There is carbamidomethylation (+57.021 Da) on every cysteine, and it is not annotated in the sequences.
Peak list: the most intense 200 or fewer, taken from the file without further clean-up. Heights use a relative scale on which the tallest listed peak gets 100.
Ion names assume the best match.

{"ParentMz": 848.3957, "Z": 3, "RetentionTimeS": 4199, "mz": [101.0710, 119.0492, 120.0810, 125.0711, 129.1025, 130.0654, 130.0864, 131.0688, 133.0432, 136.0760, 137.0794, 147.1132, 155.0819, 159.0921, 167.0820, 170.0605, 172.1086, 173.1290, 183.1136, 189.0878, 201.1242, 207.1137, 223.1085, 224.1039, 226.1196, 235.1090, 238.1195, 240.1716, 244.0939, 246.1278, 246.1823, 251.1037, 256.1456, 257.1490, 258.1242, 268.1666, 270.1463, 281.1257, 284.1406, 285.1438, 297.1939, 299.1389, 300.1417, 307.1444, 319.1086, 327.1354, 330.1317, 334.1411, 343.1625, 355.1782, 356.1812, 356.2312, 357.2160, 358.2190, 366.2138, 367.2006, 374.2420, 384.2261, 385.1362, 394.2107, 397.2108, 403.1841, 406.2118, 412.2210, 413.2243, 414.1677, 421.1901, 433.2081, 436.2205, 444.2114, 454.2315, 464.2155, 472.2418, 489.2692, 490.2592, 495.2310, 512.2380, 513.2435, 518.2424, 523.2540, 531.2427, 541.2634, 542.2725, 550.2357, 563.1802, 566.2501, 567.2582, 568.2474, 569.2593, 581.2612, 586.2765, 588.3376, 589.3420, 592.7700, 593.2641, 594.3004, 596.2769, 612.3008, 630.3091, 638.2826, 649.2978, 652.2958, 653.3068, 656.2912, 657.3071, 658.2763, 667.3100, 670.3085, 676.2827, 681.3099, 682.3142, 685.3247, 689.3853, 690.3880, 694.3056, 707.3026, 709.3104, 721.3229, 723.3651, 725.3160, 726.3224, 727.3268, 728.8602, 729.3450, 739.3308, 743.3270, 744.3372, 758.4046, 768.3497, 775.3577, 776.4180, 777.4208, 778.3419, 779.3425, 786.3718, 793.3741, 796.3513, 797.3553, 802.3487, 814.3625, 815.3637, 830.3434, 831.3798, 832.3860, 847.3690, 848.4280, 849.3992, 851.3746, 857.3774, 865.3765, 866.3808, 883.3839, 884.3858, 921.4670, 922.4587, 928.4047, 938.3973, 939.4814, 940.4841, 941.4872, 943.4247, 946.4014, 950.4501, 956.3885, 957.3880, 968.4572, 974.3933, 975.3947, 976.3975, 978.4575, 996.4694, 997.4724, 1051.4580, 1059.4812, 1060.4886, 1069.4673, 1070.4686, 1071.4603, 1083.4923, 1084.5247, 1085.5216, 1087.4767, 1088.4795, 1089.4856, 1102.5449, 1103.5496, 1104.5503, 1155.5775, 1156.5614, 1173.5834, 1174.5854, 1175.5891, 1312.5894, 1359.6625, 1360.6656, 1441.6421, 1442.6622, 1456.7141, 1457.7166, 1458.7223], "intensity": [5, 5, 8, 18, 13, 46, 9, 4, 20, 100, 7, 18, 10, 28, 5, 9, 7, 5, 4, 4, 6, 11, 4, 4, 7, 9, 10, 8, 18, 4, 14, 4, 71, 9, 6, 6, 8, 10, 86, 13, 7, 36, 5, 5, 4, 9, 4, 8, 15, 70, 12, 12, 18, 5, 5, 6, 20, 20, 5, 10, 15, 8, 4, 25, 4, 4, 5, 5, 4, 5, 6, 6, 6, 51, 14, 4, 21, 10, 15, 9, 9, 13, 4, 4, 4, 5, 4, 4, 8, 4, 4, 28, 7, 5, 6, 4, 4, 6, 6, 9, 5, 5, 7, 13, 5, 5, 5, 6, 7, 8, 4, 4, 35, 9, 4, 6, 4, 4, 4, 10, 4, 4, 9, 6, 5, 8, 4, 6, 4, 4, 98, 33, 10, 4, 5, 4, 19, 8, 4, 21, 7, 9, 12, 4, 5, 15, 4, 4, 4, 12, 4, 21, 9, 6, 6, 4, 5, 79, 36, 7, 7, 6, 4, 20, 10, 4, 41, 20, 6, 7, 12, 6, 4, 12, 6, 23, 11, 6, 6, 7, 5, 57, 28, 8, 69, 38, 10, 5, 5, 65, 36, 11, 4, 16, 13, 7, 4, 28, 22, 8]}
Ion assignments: 147.1132 (y1+), 246.1823 (y2+), 374.2420 (y3+), 489.2692 (y4+), 588.3376 (y5+), 689.3853 (y6+), 776.4180 (y7+), 939.4814 (y8+), 1102.5449 (y9+), 1173.5834 (y10+), 1359.6625 (y11+), 1456.7141 (y12+), 728.8602 (y12++), 299.1389 (b4+), 412.2210 (b5+), 541.2634 (b6+), 656.2912 (b7+), 743.3270 (b8+), 814.3625 (b9+), 974.3933 (b10+), 1087.4767 (b11+), 1441.6421 (b14+), 129.1025 (y1-H2O+), 130.0864 (y1-NH3+), 356.2312 (y3-H2O+), 357.2160 (y3-NH3+), 472.2418 (y4-NH3+), 758.4046 (y7-H2O+), 921.4670 (y8-H2O+), 922.4587 (y8-NH3+), 1155.5775 (y10-H2O+), 1156.5614 (y10-NH3+), 224.1039 (b3-H2O+), 281.1257 (b4-H2O+), 394.2107 (b5-H2O+), 523.2540 (b6-H2O+), 638.2826 (b7-H2O+), 725.3160 (b8-H2O+), 796.3513 (b9-H2O+), 956.3885 (b10-H2O+), 1069.4673 (b11-H2O+), 384.2261 (a5+), 946.4014 (a10+), 1059.4812 (a11+), 155.0819 (int. GP), 173.1290 (int. TV-CO), 183.1136 (int. TV-H2O), 189.0878 (int. ST), 201.1242 (int. TV), 207.1137 (int. AY-CO), 223.1085 (int. YS-CO), 235.1090 (int. AY), 244.0939 (int. DQ), 251.1037 (int. YS), 256.1456 (int. PW-CO), 258.1242 (int. WA), 268.1666 (int. PGI), 284.1406 (int. PW), 319.1086 (int. SAC), 327.1354 (int. YY), 343.1625 (int. VDQ), 355.1782 (int. PWA), 397.2108 (int. PGIE), 403.1841 (int. STVD), 414.1677 (int. YYS), 421.1901 (int. WAY), 444.2114 (int. TVDQ), 512.2380 (int. PGIED), 518.2424 (int. PWAY), 681.3099 (int. PWAYY), 101.0710 (immonium Q), 133.0432 (immonium C(cam)), 136.0760 (immonium Y), 159.0921 (immonium W), 137.0794 (immonium Y isotope), 257.1490 (int. PW-CO isotope), 285.1438 (int. PW isotope), 300.1417 (b4+ isotope), 356.1812 (int. PWA isotope), 358.2190 (y3-NH3+ isotope), 413.2243 (b5+ isotope), 513.2435 (int. PGIED isotope), 589.3420 (y5+ isotope), 682.3142 (int. PWAYY isotope), 690.3880 (y6+ isotope), 726.3224 (b8-H2O+ isotope), 744.3372 (b8+ isotope), 777.4208 (y7+ isotope), 797.3553 (b9-H2O+ isotope), 815.3637 (b9+ isotope), 940.4841 (y8+ isotope), 941.4872 (y8+ 2nd isotope), 957.3880 (b10-H2O+ isotope), 975.3947 (b10+ isotope), 976.3975 (b10+ 2nd isotope), 1060.4886 (a11+ isotope), 1070.4686 (b11-H2O+ isotope), 1088.4795 (b11+ isotope), 1089.4856 (b11+ 2nd isotope), 1103.5496 (y9+ isotope), 1104.5503 (y9+ 2nd isotope), 1174.5854 (y10+ isotope), 1175.5891 (y10+ 2nd isotope), 1360.6656 (y11+ isotope), 1457.7166 (y12+ isotope), 1458.7223 (y12+ 2nd isotope)
Best candidate: SGPGIEDSACIPWAYYSTVDQVK, probability 0.99
Precursor mass error: -1.3 ppm; Intensity explained: 76%; Order not fixed by the main ion series: S1-G4

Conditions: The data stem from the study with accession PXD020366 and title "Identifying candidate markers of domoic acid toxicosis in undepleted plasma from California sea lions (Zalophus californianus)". The sample material stems from Zalophus californianus. Re-analysis of undepleted plasma from California sea lions with or without chronic domoic acid toxicosis, to find candidate protein markers of the disease. 31 plasma samples (14 with toxicosis, 17 without) were analysed in randomized order by label-free shotgun proteomics, with a pooled sample as technical replicate. The sample: material: plasma, undepleted. Digested with trypsin. Spectra were acquired on Orbitrap Fusion Lumos.